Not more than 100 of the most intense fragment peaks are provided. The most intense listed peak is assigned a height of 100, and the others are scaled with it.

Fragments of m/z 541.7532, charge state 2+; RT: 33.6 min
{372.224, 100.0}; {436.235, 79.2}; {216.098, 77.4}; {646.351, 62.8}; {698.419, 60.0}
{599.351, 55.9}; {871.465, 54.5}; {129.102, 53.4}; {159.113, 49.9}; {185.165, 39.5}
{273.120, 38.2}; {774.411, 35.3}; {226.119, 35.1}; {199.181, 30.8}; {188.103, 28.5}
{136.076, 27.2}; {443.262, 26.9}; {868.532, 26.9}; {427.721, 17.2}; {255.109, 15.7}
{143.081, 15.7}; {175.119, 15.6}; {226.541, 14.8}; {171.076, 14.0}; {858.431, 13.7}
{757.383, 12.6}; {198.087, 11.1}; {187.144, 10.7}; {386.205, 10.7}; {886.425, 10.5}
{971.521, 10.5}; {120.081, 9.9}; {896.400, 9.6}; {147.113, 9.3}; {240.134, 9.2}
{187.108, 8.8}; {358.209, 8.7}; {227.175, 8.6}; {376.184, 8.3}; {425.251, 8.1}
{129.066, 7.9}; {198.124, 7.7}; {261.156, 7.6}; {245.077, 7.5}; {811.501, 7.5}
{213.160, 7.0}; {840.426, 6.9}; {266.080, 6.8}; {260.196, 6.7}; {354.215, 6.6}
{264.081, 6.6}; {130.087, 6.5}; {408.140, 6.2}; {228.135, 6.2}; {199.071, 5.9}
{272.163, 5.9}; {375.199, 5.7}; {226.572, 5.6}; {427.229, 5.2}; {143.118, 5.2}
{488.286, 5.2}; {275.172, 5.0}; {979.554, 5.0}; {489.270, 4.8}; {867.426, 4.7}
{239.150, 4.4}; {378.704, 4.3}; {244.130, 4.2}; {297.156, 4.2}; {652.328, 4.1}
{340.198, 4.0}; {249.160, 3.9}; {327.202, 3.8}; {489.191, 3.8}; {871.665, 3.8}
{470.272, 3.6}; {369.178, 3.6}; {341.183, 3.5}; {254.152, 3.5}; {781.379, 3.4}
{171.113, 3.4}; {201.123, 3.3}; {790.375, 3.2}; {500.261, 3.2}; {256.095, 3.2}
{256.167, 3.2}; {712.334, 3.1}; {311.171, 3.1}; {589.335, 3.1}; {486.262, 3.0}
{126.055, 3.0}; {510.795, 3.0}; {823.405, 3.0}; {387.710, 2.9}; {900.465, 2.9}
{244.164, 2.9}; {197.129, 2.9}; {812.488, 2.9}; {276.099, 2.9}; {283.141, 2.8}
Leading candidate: SVDEYIDNK (90%)
Theoretical neutral mass: 1081.4928 Da
Share of listed intensity explained: 14%
Backbone bonds with an ion: 7 of 8
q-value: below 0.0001
From protein: DUF1015 domain-containing protein (Ferpe_0324, H9UAC2)
Residues: 109-117
Taxon: Fervidobacterium pennivorans
Termini: one end was not made by the enzyme
Order taken from the database: S1-V2
Fragment ions: 147.113 y1+, 261.156 y2+, 376.184 y3+, 489.270 y4+, 652.328 y5+, 781.379 y6+, 896.400 y7+, 187.108 b2+, 129.102 y1-H2O+, 130.087 y1-NH3+, 244.130 y2-NH3+, 159.113 a2+, 136.076 immonium Y

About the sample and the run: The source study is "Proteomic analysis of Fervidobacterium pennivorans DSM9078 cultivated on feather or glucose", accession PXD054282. Organism: Fervidobacterium pennivorans DSM 9078. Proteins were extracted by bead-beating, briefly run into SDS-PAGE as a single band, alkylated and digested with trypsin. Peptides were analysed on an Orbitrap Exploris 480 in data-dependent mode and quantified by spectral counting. Experimental condition: strain: DSM 9078; genome: CP003260. Protease for the digest: trypsin. Spectrometer: Orbitrap Exploris 480.